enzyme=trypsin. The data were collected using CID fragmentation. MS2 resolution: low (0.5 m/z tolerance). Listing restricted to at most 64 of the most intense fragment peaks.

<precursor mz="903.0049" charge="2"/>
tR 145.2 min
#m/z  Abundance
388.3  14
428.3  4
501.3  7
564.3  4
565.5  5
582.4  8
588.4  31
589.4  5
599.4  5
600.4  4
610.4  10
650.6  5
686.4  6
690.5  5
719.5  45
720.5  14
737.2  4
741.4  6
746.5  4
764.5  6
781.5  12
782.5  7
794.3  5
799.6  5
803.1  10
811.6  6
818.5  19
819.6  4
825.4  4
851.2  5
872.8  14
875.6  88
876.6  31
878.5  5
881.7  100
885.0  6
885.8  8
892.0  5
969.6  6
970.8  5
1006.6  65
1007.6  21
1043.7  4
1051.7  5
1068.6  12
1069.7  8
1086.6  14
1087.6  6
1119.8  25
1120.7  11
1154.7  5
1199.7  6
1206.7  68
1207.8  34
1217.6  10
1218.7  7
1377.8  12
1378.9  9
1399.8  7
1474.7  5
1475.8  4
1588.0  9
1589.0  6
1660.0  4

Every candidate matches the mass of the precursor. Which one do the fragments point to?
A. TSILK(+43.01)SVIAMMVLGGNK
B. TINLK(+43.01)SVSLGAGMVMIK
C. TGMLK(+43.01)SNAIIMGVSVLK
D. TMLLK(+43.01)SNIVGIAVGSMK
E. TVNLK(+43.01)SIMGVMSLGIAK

E (TVNLK(+43.01)SIMGVMSLGIAK). Matched ions (b and y): 4 for A, 3 for B, 0 for C, 4 for D and 20 for E.

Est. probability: 90%
Annotation:
- y4, 388.3
- b4, 428.3
- y5, 501.3
- b5-17, 582.4
- y6, 588.4
- y6 13C, 589.4
- b5, 599.4
- b6, 686.4
- y7, 719.5
- y7 13C, 720.5
- b7-18, 781.5
- b7, 799.6
- y15(2+), 803.1
- y8, 818.5
- y8 13C, 819.6
- y9, 875.6
- y9 13C, 876.6
- b9-18, 969.6
- y10, 1006.6
- y10 13C, 1007.6
- b10-18, 1068.6
- b10-18 13C, 1069.7
- b10, 1086.6
- b10 13C, 1087.6
- y11, 1119.8
- y11 13C, 1120.7
- b11-18, 1199.7
- y12, 1206.7
- y12 13C, 1207.8
- b11, 1217.6
- b11 13C, 1218.7
- y13, 1377.8
- y13 13C, 1378.9
- b13-18, 1399.8
- b15, 1588.0
- b15 13C, 1589.0